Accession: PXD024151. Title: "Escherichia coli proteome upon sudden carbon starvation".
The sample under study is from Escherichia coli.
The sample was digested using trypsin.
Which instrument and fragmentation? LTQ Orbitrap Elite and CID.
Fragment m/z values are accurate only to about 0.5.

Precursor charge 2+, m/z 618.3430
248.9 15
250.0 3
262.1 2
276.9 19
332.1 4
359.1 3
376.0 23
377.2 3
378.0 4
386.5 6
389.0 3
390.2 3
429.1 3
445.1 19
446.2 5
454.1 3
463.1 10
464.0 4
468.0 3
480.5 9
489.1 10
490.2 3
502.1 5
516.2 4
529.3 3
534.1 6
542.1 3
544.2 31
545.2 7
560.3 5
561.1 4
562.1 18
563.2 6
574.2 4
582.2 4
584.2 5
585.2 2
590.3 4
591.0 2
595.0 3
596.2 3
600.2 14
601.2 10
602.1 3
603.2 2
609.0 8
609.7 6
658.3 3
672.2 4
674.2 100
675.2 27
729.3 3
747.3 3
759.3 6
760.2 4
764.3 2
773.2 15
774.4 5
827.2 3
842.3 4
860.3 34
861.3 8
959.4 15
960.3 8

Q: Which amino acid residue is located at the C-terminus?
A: R (arginine).

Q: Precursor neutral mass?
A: 1234.671 Da, the result of (m/z minus 1.00728) times 2.

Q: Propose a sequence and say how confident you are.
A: YLVSVGGALNSR
Confidence: 99%
Alternative assignments: none

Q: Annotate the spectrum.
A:
262.1: y2 +SR
489.1: y4 +LN
560.3: y5 +A
674.2: y7 +GG
773.2: y8 +V
860.3: y9 +S
959.4: y10 +V
276.9: b2 +YL
463.1: b4 +VS
562.1: b5 +V
747.3: b8 +GGA
542.1: y5-18
600.2: y6-17
445.1: b4-18
544.2: b5-18
658.3: b7-18
729.3: b8-18
248.9: a2
534.1: a5
376.0: y3 or b3
609.0: p-18^2+
446.2: b4-18 iso1
464.0: b4 iso1
490.2: y4 iso1
563.2: b5 iso1
675.2: y7 iso1
861.3: y9 iso1
960.3: y10 iso1